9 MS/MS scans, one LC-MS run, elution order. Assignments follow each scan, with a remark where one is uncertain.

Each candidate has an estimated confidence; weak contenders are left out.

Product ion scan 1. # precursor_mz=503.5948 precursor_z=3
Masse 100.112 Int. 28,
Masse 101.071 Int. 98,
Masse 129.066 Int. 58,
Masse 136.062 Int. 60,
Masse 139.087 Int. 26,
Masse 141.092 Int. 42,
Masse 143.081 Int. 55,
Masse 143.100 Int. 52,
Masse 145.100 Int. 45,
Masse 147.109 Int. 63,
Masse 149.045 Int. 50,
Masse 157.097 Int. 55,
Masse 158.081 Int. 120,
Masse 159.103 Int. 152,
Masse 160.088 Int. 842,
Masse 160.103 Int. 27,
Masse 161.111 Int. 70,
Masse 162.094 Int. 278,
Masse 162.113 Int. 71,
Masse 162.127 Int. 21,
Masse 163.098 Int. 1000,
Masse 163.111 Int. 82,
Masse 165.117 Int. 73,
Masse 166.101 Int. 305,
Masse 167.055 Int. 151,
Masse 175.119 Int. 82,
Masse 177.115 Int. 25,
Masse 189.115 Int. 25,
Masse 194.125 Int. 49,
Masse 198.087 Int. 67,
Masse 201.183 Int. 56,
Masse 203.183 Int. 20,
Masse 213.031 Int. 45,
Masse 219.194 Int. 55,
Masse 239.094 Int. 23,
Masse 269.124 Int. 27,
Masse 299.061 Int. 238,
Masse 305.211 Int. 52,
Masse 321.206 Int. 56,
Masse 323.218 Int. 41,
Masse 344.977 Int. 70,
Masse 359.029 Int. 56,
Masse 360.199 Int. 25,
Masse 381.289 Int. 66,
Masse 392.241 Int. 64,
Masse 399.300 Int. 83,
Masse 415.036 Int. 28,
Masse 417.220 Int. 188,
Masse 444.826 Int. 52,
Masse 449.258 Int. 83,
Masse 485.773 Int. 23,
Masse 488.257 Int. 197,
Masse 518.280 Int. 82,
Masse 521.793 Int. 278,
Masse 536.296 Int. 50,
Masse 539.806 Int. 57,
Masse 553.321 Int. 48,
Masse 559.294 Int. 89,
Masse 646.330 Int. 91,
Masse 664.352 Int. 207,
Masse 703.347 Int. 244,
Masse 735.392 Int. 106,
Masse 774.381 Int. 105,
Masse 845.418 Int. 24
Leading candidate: [iTRAQ8plex]-SGSQAAGSAAGGQR (confidence 0.99)
Elemental formula: C52[13C]7H101N22[15N]O23
Intensity explained: 26%
Assignments: 703.347 -> y8, 664.352 -> b4, 488.257 -> y5, 417.220 -> y4, 735.392 -> b5, 774.381 -> y9, 101.071 -> immonium Q, 646.330 -> y7, 559.294 -> y6, 449.258 -> b2, 518.280 -> b3-H2O, 175.119 -> y1, 392.241 -> b1, 305.211 -> intact tag, 536.296 -> b3, 360.199 -> y3, 845.418 -> y10

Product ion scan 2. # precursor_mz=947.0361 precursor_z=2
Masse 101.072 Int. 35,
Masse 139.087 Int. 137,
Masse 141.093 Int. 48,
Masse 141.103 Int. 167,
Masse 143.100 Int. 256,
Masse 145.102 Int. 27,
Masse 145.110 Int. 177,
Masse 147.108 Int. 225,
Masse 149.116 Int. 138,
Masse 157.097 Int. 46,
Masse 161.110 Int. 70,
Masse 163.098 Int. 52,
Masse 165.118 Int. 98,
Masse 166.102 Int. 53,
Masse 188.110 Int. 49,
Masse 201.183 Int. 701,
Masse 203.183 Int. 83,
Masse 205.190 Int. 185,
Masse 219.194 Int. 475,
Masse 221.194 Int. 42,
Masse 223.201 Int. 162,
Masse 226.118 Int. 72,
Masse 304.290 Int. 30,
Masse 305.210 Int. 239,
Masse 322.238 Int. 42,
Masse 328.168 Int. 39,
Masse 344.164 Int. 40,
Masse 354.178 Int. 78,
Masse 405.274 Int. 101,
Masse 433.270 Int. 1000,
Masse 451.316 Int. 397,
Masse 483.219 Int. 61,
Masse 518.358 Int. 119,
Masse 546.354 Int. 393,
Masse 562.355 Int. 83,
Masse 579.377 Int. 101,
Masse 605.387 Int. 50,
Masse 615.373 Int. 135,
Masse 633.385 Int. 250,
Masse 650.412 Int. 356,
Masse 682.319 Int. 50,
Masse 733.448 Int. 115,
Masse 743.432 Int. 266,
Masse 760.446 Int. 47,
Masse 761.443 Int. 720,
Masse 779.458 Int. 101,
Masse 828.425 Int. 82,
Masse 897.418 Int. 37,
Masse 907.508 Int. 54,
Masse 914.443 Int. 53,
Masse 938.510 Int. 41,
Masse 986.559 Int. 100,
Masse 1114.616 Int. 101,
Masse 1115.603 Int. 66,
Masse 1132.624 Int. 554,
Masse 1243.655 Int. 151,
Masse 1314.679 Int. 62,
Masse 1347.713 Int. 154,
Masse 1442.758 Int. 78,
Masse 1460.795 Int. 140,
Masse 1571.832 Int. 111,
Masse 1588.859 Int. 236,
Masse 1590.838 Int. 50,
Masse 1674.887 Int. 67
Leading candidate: [iTRAQ8plex]-QLSQPQQEAQK[iTRAQ8plex] (confidence 0.99)
Elemental formula: C67[13C]14H137N23[15N]2O26
Intensity explained: 58%
Protein: AP-2 complex subunit alpha (A0A3Q1FPB4)
Residues: 841-851
Assignments: 433.270 -> b1, 761.443 -> b4, 1132.624 -> y7, 451.316 -> y1, 546.354 -> b2, 650.412 -> y3, 743.432 -> b4-H2O, 633.385 -> b3, 305.210 -> intact tag, 1347.713 -> y9, 1243.655 -> b8, 1460.795 -> y10, 615.373 -> b3-H2O, 518.358 -> a2, 733.448 -> a4, 405.274 -> a1, 779.458 -> y4, 1114.616 -> b7, 579.377 -> y2, 986.559 -> b6, 1442.758 -> b10, 354.178 -> internal-QPQ, 226.118 -> internal-QP, 1115.603 -> y7-NH3, 483.219 -> internal-PQQE, 907.508 -> y5, 605.387 -> a3, 101.072 -> immonium Q

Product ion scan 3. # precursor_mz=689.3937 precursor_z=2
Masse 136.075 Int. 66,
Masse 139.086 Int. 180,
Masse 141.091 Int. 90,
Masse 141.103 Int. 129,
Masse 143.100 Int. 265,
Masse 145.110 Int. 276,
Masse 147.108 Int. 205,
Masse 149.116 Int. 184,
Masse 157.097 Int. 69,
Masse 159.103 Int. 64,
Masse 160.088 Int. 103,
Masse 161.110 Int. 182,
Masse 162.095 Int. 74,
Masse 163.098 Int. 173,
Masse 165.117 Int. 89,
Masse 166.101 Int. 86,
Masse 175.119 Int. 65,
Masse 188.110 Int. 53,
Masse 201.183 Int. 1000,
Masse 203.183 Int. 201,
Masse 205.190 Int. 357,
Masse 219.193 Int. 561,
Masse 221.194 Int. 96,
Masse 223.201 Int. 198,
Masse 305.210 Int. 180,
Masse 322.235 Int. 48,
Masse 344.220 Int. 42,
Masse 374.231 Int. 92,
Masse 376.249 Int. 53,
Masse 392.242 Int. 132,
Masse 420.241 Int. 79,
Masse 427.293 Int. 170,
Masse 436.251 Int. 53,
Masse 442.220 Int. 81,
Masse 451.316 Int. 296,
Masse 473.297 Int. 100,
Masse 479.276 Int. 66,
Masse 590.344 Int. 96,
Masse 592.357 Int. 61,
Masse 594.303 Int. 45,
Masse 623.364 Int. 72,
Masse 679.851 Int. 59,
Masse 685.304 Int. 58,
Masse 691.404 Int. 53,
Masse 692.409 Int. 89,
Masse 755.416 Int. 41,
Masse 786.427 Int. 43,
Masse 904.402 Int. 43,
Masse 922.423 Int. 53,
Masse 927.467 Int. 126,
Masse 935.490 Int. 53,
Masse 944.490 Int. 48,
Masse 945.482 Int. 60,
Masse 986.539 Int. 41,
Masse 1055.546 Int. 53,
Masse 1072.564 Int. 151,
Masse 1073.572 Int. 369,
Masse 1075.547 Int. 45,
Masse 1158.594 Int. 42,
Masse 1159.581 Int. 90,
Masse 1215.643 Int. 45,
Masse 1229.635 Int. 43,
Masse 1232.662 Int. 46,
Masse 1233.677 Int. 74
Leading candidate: [iTRAQ8plex]-SSLYGDK[iTRAQ8plex] (confidence 0.90)
Elemental formula: C47[13C]14H100N14[15N]2O19
Intensity explained: 14%
Protein: TBC1 domain family, member 10b (A0A3Q1FDH2)
Residues: 44-50
Assignments: 451.316 -> y1, 305.210 -> intact tag, 392.242 -> b1, 927.467 -> b6, 623.364 -> y3, 136.075 -> immonium Y, 479.276 -> b2, 592.357 -> b3, 786.427 -> y4, 986.539 -> y6, 755.416 -> b4

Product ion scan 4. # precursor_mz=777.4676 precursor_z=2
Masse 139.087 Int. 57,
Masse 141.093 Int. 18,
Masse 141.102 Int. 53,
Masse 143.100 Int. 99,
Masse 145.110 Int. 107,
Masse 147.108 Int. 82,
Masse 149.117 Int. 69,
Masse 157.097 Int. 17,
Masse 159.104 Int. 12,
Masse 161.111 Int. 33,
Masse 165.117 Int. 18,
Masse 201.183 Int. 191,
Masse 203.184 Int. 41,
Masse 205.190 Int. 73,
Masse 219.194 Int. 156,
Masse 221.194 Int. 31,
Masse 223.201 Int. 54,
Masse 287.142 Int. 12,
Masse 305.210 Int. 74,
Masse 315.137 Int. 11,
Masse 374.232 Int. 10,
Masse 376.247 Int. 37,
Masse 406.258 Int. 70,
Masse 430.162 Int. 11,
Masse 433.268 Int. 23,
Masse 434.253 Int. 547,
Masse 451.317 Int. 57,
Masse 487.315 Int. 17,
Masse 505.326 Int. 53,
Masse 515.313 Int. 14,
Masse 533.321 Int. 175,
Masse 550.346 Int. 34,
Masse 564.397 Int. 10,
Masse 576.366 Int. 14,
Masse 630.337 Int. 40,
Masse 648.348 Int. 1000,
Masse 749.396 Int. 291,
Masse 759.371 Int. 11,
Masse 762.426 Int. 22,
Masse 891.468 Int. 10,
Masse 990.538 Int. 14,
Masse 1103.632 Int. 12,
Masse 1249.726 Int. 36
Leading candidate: [iTRAQ8plex]-AGLTDVEIK[iTRAQ8plex] (confidence 0.80); else [iTRAQ8plex]-EVTQEVIK[iTRAQ8plex] (confidence 0.15)
Assignments under the best match: 305.210 -> intact tag, 451.317 -> y1, 376.247 -> b1, 433.268 -> b2, 762.426 -> b5, 990.538 -> b7, 1103.632 -> b8, 564.397 -> y2

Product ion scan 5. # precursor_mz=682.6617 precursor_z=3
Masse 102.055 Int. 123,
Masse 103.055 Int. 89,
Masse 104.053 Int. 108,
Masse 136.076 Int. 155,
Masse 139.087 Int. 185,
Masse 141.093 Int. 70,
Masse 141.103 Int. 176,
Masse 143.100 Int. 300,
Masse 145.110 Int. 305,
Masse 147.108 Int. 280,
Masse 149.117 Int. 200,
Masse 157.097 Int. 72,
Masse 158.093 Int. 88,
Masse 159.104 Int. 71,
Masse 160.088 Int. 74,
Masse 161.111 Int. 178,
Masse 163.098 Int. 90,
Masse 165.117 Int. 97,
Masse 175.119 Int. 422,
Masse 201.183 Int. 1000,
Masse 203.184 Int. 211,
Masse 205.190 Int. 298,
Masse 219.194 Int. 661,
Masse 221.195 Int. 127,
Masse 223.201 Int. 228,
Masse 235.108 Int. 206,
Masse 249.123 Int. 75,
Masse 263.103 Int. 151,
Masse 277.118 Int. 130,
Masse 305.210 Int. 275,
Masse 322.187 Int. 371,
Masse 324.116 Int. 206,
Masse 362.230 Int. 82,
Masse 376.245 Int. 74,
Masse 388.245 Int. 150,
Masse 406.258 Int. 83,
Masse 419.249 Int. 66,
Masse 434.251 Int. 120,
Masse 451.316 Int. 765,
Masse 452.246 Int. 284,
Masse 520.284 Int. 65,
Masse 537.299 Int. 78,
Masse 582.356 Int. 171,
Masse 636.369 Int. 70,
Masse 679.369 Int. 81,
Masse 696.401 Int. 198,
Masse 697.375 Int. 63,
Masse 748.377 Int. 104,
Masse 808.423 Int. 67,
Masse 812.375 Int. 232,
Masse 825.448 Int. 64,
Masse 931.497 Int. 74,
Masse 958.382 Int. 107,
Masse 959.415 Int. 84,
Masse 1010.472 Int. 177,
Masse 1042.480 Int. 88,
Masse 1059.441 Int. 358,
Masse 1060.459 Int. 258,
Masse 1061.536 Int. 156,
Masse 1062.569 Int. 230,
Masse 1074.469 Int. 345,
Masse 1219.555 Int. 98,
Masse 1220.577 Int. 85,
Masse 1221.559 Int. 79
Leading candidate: [iTRAQ8plex]-M[Oxidation]TGSDFDFENMK[iTRAQ8plex] (confidence 0.99)
Elemental formula: C74[13C]14H136N20[15N]2O29S2
Intensity explained: 25%
Assignments: 451.316 -> y1, 1074.469 -> b7, 452.246 -> b1, 305.210 -> intact tag, 812.375 -> b5, 696.401 -> y3, 1010.472 -> b7-CH4SO, 582.356 -> y2, 102.055 -> immonium E, 104.053 -> immonium M, 748.377 -> b5-CH4SO, 679.369 -> y3-NH3, 808.423 -> y4-NH3, 825.448 -> y4

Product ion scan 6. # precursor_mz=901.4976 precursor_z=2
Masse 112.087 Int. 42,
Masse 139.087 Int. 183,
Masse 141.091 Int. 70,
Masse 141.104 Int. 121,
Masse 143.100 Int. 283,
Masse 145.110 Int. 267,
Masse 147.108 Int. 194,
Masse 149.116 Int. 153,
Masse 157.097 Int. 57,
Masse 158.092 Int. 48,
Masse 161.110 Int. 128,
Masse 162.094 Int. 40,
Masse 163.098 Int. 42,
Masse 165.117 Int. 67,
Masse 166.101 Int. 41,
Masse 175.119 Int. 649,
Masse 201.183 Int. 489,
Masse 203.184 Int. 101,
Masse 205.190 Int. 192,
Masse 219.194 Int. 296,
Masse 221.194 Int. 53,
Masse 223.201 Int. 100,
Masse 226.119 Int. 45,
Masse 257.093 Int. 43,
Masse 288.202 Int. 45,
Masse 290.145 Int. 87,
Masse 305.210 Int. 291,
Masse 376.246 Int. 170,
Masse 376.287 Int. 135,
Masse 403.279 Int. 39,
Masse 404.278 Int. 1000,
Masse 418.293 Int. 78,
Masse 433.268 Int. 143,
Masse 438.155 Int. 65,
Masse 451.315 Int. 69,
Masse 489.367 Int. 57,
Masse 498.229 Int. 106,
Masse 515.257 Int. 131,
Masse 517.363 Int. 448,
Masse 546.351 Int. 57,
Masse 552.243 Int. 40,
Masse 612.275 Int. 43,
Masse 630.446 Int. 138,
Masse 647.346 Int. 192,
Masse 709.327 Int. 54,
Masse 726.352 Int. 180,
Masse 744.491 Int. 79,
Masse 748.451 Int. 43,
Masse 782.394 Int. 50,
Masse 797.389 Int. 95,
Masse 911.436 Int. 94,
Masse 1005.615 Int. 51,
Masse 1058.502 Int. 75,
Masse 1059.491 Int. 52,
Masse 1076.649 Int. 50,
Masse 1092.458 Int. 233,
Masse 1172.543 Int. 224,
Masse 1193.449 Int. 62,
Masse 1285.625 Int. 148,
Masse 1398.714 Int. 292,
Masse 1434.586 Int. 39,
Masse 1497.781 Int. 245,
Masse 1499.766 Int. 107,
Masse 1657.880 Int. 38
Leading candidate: [iTRAQ8plex]-VLINFNAPNPQDR (confidence 0.99)
Elemental formula: C73[13C]7H128N23[15N]O23
Intensity explained: 49%
Assignments: 404.278 -> b1, 175.119 -> y1, 517.363 -> b2, 1398.714 -> y12, 305.210 -> intact tag, 1172.543 -> y10, 726.352 -> y6, 1285.625 -> y11, 630.446 -> b3, 376.287 -> a1, 515.257 -> y4, 498.229 -> y4-NH3, 797.389 -> y7, 911.436 -> y8, 290.145 -> y2, 744.491 -> b4, 1058.502 -> y9, 489.367 -> a2, 709.327 -> y6-NH3, 1076.649 -> b7, 158.092 -> y1-NH3, 226.119 -> internal-PQ, 612.275 -> y5-NH3, 112.087 -> immonium R-NH3, 552.243 -> internal-PNPQD

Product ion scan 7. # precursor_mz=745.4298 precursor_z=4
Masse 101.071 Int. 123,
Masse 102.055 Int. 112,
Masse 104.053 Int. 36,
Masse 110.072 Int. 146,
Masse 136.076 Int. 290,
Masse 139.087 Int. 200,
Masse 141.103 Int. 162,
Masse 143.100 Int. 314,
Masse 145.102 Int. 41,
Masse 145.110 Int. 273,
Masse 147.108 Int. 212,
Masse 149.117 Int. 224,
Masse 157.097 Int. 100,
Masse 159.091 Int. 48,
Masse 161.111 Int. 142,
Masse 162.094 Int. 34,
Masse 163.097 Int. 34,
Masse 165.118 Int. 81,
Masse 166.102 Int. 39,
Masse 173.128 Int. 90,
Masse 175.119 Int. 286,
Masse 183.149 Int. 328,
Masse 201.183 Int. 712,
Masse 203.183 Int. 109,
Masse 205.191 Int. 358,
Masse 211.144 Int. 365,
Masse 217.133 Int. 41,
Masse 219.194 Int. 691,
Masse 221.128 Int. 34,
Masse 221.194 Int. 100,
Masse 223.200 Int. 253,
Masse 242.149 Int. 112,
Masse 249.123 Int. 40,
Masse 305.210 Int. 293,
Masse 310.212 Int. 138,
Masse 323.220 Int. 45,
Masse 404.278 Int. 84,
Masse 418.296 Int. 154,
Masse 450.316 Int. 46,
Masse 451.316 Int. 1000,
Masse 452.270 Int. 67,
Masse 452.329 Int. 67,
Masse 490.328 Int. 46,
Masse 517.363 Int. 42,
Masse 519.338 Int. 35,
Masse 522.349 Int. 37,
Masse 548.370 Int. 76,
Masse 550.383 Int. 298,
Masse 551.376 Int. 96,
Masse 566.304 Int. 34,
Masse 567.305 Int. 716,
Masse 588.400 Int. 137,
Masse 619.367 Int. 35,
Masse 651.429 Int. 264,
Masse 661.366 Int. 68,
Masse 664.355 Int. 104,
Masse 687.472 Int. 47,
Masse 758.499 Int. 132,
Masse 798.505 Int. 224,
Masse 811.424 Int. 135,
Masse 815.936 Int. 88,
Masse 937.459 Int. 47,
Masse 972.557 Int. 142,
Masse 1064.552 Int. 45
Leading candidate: [iTRAQ8plex]-FDPFSNEGK[iTRAQ8plex]PLVIQFTVK[iTRAQ8plex] (confidence 0.90)
Elemental formula: C119[13C]21H220N31[15N]3O36
Intensity explained: 32%
Assignments: 451.316 -> y1, 567.305 -> b2, 550.383 -> y2, 305.210 -> intact tag, 651.429 -> y3, 798.505 -> y4, 310.212 -> internal-PLV, 811.424 -> b4, 101.071 -> immonium Q, 102.055 -> immonium E, 664.355 -> b3, 815.936 -> b9++, 619.367 -> internal-EGK[iTRAQ8plex]

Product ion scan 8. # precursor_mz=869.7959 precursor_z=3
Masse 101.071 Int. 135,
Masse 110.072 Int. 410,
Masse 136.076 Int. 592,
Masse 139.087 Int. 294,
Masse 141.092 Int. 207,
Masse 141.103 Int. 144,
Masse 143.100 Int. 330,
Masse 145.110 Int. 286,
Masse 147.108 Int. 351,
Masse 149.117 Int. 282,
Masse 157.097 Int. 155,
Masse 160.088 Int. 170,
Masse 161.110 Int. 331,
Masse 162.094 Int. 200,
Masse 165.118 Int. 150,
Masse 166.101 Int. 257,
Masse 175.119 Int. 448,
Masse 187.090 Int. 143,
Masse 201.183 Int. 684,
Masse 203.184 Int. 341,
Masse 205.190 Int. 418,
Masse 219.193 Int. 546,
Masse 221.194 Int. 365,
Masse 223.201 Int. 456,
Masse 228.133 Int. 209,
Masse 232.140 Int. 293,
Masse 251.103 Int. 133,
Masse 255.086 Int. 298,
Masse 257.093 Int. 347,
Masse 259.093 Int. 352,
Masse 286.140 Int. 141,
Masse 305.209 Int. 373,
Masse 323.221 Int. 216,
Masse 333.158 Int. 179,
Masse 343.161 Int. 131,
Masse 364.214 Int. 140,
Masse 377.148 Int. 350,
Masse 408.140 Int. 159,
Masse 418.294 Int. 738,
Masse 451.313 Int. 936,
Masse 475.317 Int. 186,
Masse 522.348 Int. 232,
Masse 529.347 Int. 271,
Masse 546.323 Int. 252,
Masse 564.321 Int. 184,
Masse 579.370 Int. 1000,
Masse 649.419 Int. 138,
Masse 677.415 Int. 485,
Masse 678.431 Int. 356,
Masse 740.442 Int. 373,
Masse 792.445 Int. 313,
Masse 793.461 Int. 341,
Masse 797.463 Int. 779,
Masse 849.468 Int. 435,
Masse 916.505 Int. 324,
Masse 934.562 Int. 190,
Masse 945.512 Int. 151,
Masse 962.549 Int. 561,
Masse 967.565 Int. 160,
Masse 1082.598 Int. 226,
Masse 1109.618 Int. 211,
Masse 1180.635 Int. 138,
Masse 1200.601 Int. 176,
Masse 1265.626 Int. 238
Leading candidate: [iTRAQ8plex]-LGPESQFSDFLDGLGPAQIVGR (confidence 0.90)
Elemental formula: C110[13C]7H183N30[15N]O36
Intensity explained: 19%
Protein: Regulating synaptic membrane exocytosis 3 (A0A3Q1FLI9)
Residues: 144-165
Assignments: 797.463 -> y8, 418.294 -> b1, 175.119 -> y1, 740.442 -> y7, 916.505 -> b6, 232.140 -> y2, 1265.626 -> b9, 1082.598 -> y11, 475.317 -> b2, 967.565 -> y10, 101.071 -> immonium Q

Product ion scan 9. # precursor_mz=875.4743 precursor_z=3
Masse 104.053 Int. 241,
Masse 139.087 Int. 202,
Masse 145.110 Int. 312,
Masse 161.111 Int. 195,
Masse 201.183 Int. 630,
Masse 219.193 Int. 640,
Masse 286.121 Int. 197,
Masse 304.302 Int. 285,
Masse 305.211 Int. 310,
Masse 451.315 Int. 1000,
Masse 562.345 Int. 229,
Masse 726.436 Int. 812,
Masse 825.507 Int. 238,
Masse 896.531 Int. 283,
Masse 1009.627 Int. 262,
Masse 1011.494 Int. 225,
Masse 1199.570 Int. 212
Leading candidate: [iTRAQ8plex]-TM[Oxidation]TDLETSMATIIAVFQK[iTRAQ8plex] (confidence 0.90)
Elemental formula: C101[13C]14H194N26[15N]2O36S2
Intensity explained: 56%
Protein: S100 calcium binding protein, beta (neural) (A0A3Q1GP50)
Residues: 2-19
Assignments: 451.315 -> y1, 726.436 -> y3, 305.211 -> intact tag, 1009.627 -> y6, 104.053 -> immonium M, 825.507 -> y4, 562.345 -> y2-NH3, 1011.494 -> b6, 1199.570 -> b8

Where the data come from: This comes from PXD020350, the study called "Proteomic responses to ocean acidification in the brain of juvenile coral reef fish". The sample under study is from Acanthochromis polyacanthus. Whole brain proteins from AllPrep flow-through, acetone precipitated, urea lysis, trypsin digestion, Sep-Pak desalting, iTRAQ 8-plex labelling of pooled samples, SCX fractionation into 15 fractions, nanoLC-MS/MS on Q Exactive HF, positive mode, top-10 HCD, three technical replicates. Conditions of this sample: material: whole brain; time: juvenile, 5 weeks old; extract: protein, tryptic peptides, SCX fractionated; mixed channels: control and elevated CO2 (short-term, long-term, inter-generational) for sensitive and tolerant parental phenotypes. Proteolysis: trypsin. Measured on Q Exactive HF.